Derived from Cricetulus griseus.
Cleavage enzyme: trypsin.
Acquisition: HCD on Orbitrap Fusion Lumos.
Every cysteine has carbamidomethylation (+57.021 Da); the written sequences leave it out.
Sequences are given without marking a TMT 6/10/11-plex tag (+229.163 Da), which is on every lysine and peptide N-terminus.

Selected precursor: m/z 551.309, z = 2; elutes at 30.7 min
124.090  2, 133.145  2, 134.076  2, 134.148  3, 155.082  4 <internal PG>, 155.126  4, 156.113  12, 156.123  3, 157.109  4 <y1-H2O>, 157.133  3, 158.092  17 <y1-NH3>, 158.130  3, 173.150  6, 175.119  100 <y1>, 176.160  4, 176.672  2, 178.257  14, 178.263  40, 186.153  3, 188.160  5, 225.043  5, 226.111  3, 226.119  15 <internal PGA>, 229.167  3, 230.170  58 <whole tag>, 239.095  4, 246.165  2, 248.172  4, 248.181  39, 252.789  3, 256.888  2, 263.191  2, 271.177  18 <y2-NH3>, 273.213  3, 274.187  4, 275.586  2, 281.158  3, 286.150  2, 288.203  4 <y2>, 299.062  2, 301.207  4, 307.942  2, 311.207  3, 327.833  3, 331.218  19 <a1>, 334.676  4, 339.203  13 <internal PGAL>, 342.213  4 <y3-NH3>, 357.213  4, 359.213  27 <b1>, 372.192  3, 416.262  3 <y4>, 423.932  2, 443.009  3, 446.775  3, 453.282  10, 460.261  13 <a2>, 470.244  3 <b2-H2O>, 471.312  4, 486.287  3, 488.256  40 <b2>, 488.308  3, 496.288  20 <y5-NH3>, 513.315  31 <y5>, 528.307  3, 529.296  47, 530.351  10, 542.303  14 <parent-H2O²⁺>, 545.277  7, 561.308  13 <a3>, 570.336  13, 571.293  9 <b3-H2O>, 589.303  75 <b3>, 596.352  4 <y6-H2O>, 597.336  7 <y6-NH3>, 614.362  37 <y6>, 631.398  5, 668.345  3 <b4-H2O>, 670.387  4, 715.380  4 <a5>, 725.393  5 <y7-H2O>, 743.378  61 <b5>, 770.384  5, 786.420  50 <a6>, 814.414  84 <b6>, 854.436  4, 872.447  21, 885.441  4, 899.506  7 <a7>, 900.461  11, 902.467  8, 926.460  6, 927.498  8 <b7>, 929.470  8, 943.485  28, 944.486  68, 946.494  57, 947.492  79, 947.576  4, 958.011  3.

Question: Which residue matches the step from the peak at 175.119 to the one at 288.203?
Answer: Spacing 113.084 -> leucine or isoleucine (L/I), residue mass 113.084.

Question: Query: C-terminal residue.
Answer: Arginine, R.

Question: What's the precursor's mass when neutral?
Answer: Neutral mass = 2 × (m/z − 1.00728) = 1100.603 Da.

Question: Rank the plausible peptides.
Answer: EETPGALR - 99%

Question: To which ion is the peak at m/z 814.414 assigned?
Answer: The peak at m/z 814.414 is assigned to b6, which represents the first 6 residues (EETPGA), charge 1+.

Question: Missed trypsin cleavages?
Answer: None.

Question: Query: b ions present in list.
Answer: b1, b2, b3, b5, b6 and b7.

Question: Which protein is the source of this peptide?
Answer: RAB3 GTPase activating protein subunit 2 (Rab3gap2, A0A8C2LGW3), residues 27 to 34.